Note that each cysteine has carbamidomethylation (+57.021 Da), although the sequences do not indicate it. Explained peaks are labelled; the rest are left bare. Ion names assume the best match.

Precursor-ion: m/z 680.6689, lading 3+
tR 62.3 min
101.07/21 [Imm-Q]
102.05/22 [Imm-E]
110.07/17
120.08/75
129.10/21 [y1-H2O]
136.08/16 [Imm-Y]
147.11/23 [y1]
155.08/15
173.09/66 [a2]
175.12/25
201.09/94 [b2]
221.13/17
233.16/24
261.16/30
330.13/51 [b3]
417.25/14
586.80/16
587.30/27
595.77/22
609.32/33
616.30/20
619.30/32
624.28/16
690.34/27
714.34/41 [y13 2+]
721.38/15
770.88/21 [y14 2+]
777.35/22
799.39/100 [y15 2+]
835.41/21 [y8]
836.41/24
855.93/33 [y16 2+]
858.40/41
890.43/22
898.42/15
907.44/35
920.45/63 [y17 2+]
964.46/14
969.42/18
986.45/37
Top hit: AEELGLGDRYTTSSQDAVK
Match confidence: 90%
Other possibilities: -
Elemental formula: C85H138N24O34 | Monoisotopic mass: 2038.9807 Da | Precursor error: +2.0 ppm | Bond coverage: 7 of 18 | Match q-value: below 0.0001 | Neutral mass: 2038.985 Da | Stretches of unproven order: A1-E2, G7-T11, T12-V18

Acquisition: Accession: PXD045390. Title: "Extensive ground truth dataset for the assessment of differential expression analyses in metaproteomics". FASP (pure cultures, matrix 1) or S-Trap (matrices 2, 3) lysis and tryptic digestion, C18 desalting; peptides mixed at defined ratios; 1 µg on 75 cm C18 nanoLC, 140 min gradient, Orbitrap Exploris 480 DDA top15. The digesting enzyme was trypsin. MS2 spectra: HCD, acquired on Orbitrap Exploris 480.